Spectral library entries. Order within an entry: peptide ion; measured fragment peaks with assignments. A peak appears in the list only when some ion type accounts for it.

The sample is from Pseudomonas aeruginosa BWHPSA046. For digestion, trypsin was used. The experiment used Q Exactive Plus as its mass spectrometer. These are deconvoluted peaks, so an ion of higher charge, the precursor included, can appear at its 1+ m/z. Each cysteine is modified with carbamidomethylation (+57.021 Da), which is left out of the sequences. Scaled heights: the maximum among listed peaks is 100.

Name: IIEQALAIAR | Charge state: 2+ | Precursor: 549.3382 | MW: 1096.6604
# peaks
84.045 = 11 imm E-H2O
86.097 = 100 imm L/I
101.071 = 11 imm Q
102.055 = 8 imm E
158.093 = 3 y1-NH3
175.119 = 16 y1
199.180 = 29 a2
227.176 = 11 b2
243.135 = 2 int. IE
246.156 = 5 y2
258.108 = 3 int. EQ
430.279 = 8 y4
543.363 = 8 y5
614.398 = 11 y6
742.455 = 12 y7
853.492 = 3 y8-H2O
871.497 = 43 y8
984.577 = 2 y9
Reliability: almost certain, 99%

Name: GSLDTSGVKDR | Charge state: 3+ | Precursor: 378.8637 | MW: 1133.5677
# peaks
84.082 = 10 imm K-NH3
86.097 = 100 imm L/I
88.040 = 4 imm D
117.066 = 14 a2
127.050 = 4 b2-H2O
145.061 = 16 b2
158.093 = 5 y1-NH3
173.128 = 16 int. SL-CO
175.119 = 31 y1
183.113 = 4 int. SL-H2O
189.087 = 10 int. TS
199.072 = 5 int. DT-H2O
201.123 = 11 int. SL
217.083 = 4 int. DT
229.119 = 7 int. LD
287.670 = 4 y5²⁺
418.242 = 6 y3
574.332 = 14 y5
661.359 = 43 y6
762.408 = 38 y7
859.422 = 9 y8-H2O
877.436 = 78 y8
990.516 = 19 y9
Reliability: almost certain, 99%

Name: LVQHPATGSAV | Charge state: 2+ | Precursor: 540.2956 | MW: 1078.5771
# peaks
84.045 = 4 imm Q-NH3
86.097 = 100 imm L/I
101.072 = 10 imm Q
110.071 = 31 imm H
118.086 = 70 y1
131.082 = 5 int. TG-CO
159.077 = 9 int. TG
185.165 = 36 a2
189.123 = 32 y2
213.160 = 16 b2
270.144 = 6 int. PAT
341.215 = 5 b3
446.238 = 5 b9²⁺
450.282 = 16 a4
478.279 = 27 b4
602.315 = 12 y7
646.363 = 6 b6
804.433 = 10 b8
849.429 = 4 y9-H2O
850.405 = 4 y9-NH3
873.456 = 68 b9-H2O
891.467 = 34 b9
944.493 = 24 b10-H2O
962.512 = 18 b10
Reliability: almost certain, 99%

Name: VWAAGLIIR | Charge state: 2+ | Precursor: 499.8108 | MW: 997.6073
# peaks
72.081 = 33 imm V
86.097 = 54 imm L/I
143.118 = 5 int. GL-CO
158.092 = 2 y1-NH3
159.091 = 11 imm W
171.113 = 7 int. GL
175.119 = 8 y1
258.122 = 2 int. WA
258.160 = 20 a2
286.154 = 21 b2
288.203 = 10 y2
357.190 = 4 b3
441.764 = 3 y8-NH3²⁺
514.373 = 3 y4
571.393 = 14 y5
642.429 = 23 y6
713.465 = 100 y7
899.547 = 6 y8
Reliability: almost certain, 99%

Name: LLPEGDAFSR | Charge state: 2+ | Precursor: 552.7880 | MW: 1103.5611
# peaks
84.045 = 6 imm E-H2O
86.097 = 67 imm L/I
102.056 = 8 imm E
120.081 = 14 imm F
159.077 = 5 int. EG-CO
175.119 = 14 y1
187.073 = 2 int. EG
199.108 = 7 int. PE-CO
199.180 = 22 a2
227.102 = 10 int. PE
227.176 = 5 b2
399.150 = 4 int. PEGD
430.700 = 2 y8-H2O²⁺
480.257 = 5 y4
652.303 = 24 y6
781.339 = 19 y7
878.400 = 100 y8
Reliability: almost certain, 98%

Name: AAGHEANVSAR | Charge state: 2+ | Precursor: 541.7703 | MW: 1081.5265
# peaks
110.072 = 24 imm H
143.082 = 6 b2
167.093 = 5 int. GH-CO
175.119 = 8 y1
195.087 = 11 int. GH
309.169 = 6 y6²⁺
337.161 = 14 b4
466.204 = 6 b5
470.733 = 15 y9²⁺
506.249 = 12 y10²⁺
617.337 = 33 y6
746.378 = 49 y7
883.441 = 42 y8
1082.529 = 100 precursor
Reliability: almost certain, 99%